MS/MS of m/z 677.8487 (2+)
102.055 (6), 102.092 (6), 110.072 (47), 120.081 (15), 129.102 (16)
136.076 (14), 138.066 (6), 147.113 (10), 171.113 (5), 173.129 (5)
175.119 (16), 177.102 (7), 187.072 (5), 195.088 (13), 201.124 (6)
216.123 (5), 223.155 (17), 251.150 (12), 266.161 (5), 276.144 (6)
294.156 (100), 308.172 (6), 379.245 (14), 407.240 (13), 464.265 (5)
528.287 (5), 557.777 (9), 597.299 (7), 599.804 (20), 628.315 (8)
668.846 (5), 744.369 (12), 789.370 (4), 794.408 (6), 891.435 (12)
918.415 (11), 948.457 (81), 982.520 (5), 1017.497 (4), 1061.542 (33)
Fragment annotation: 175.119 (y1 +R), 597.299 (y5), 744.369 (y6 +F), 891.435 (y7 +F), 948.457 (y8 +G), 1061.542 (y9 +I), 599.804 (y10^2 +H), 628.315 (y11^2 +G), 294.156 (b3 +VGH), 407.240 (b4 +I), 464.265 (b5 +G), 276.144 (b3-H2O), 129.102 (a2), 266.161 (a3), 379.245 (a4), 668.846 (parent-H2O^2), 171.113 (internal IG), 195.088 (internal GH), 223.155 (internal HI-CO), 251.150 (internal HI), 308.172 (internal GHI), 110.072 (immonium H), 120.081 (immonium F), 136.076 (immonium Y)
Peptide call: VGHIGFFSATYR (almost certain, 99%)
Chemical formula: C64H91N17O16; Calculated monoisotopic mass: 1353.6830 Da; Error: -0.1 ppm; Cleavages seen: 8 of 11; Precursor neutral mass: 1353.683 Da

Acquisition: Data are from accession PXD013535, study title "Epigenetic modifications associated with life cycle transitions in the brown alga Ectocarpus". Taxon: Ectocarpus siliculosus. Sample details: strain: Ec32; material: histones from isolated nuclei; extract: acid-extracted histones, SDS-PAGE gel band, protease digest. The protease used was trypsin. Instrument: Q Exactive HF-X; fragmentation: HCD.